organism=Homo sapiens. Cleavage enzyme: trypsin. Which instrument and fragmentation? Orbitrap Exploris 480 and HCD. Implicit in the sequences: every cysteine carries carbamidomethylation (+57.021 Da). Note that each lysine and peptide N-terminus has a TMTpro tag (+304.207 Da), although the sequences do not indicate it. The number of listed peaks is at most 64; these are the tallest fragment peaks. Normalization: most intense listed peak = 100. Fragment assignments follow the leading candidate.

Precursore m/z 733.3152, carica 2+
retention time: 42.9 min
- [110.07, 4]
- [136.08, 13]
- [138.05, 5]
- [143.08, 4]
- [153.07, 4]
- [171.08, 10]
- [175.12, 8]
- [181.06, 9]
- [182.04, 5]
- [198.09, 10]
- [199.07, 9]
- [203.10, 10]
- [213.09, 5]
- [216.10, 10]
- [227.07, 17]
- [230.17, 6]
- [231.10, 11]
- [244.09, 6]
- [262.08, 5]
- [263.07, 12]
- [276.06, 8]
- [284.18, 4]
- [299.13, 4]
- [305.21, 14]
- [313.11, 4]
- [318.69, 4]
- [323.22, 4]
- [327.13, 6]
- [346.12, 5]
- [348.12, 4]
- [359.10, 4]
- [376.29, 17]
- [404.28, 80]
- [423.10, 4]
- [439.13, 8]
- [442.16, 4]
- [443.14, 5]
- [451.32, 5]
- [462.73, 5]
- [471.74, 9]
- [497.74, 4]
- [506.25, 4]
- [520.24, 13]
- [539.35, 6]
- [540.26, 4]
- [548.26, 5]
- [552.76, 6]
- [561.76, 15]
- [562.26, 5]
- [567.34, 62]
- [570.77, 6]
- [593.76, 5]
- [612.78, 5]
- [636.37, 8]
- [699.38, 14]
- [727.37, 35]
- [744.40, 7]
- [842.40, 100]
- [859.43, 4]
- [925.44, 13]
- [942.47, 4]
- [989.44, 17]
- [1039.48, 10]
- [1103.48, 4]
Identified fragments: 404.28 (b1+ +V); 567.34 (b2+ +Y); 727.37 (b3+ +C); 842.40 (b4+ +D); 989.44 (b5+ +M(+15.99)); 1103.48 (b6+ +N); 244.09 (y2-H2O+); 346.12 (y3-NH3+); 925.44 (b5-CH4SO+); 1039.48 (b6-CH4SO+); 376.29 (a1+); 539.35 (a2+); 699.38 (a3+); 198.09 (NT-H2O internal); 203.10 (TE-CO internal); 213.09 (TE-H2O internal); 216.10 (NT internal); 231.10 (TE internal); 262.08 (M(+15.99)N internal); 263.07 (DM(+15.99) internal); 276.06 (CD internal); 423.10 (CDM(+15.99) internal); 439.13 (YCD internal); 136.08 (Y immonium); 305.21 (intact tag)
Peptide candidates:
- VYCDM(+15.99)NTEN (prob. 98%)
Elemental formula: C53[13C]7H93N13[15N]2O23S2 | Calculated monoisotopic mass: 1464.6186 Da | Precursor mass error: -1.9 ppm | Species: Homo sapiens | Measured neutral mass: 1464.616 Da | Order taken from the database: T7-N9